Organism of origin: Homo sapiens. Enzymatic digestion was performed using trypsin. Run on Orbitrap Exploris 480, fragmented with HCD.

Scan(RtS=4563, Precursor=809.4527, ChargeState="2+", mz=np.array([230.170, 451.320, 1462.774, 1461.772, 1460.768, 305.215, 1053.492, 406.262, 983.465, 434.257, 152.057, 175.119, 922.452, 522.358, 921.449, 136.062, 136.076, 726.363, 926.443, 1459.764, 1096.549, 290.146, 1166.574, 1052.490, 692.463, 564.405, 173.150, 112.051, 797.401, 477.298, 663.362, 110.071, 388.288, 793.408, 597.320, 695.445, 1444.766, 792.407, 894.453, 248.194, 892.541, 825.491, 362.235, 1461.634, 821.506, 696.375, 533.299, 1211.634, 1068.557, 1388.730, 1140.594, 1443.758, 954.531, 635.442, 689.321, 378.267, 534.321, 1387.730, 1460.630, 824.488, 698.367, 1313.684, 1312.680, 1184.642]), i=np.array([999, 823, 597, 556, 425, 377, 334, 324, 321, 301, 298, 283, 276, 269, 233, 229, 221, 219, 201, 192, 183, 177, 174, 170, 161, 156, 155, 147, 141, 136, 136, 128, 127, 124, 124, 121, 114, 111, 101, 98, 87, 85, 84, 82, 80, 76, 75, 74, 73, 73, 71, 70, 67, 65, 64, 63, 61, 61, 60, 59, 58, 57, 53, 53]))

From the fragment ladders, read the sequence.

At charge 2+, a precursor m/z of 809.4527 gives a neutral mass of 1616.891 Da.

Starting from water plus a proton (19.018), the y series reads from the C-terminus:
y1 451.320: +432.302 = K(+304.21)
y2 522.358: +71.038 = A
y3 635.442: +113.084 = L/I
y4 692.463: +57.021 = G
y5 821.506: +129.043 = E
y6 892.541: +71.035 = A
y8 1184.642: +292.101 = tentatively E + Y, order unknown
MH+ minus the last y ion: 433.26 = E with the terminal +304.21

We read the b series from the N-terminus, starting from a proton (1.007):
b1 434.257: +433.250 = E with the terminal +304.21
b2 597.320: +163.063 = Y
b3 726.363: +129.043 = E
b4 797.401: +71.038 = A
b5 926.443: +129.042 = E
b6 983.465: +57.022 = G
b7 1096.549: +113.084 = L/I
Last b ion to MH+ minus water: 503.34 = tentatively A + K(+304.21), order unknown

Assigned peptide (+304.21)-EYEAEGIAK(+304.21), theoretical mass 1616.891 Da. Telling L from I takes more than these masses.

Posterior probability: 0.99
Explained peaks:
- immonium Y, 136.076
- whole tag, 305.215
- a1, 406.262
- b1, 434.257
- y1, 451.320
- y2, 522.358
- b2, 597.320
- y3, 635.442
- y4, 692.463
- a3, 698.367
- b3, 726.363
- b4, 797.401
- y5, 821.506
- y6, 892.541
- b5, 926.443
- b6, 983.465
- a7, 1068.557
- b7, 1096.549
- y8, 1184.642
Apparently also in the isolation window: (+304.21)-TAGEEEMIK(+304.21) (2+, m/z 808.45): b2 477.298, b3 534.321, y2 564.405, b4 663.362, y3 695.445, b5 792.407, y4 824.488, b6 921.449, b7 1052.490